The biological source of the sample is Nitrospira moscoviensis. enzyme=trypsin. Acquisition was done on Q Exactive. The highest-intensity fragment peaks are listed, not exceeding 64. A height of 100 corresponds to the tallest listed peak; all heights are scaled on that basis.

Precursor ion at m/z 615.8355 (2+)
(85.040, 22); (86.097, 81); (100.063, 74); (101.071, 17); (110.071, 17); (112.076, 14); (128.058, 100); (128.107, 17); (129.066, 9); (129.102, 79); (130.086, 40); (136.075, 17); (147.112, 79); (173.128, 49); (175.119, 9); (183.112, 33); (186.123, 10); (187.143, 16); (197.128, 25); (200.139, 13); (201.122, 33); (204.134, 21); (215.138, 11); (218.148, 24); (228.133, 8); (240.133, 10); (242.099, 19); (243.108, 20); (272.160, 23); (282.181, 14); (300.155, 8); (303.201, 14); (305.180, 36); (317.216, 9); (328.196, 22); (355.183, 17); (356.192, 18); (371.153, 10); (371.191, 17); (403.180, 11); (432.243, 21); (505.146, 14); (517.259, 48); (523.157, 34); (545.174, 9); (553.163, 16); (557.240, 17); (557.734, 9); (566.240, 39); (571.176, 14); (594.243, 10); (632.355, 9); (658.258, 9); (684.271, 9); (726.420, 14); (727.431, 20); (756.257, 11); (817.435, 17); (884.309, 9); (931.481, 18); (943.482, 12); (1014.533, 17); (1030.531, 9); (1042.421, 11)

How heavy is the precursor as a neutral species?
Result 1229.656 Da; calc: (m/z − 1.00728) × 2.

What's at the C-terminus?
Lysine [K].

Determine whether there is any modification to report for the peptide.
No.

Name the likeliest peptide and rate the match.
* VTVNGQTVEVGK (confidence 99%)

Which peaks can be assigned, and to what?
101.071 = Q immonium, 129.102 = y1-H2O, 130.086 = y1-NH3, 147.112 = y1, 173.128 = a2, 183.112 = b2-H2O, 186.123 = y2-H2O, 201.122 = b2, 204.134 = y2, 282.181 = b3-H2O, 303.201 = y3, 432.243 = y4, 632.355 = y6, 817.435 = y8, 931.481 = y9

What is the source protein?
Zinc metalloprotease (ecfE, A0A0K2GA62), residues 306 to 317.

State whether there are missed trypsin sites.
Count: 0.

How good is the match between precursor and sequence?
With a calculated m/z of 615.8381, the error comes to -4.2 ppm.

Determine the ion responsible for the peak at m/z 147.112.
The m/z 147.112 peak is y1, meaning the last residue (K), charge 1+.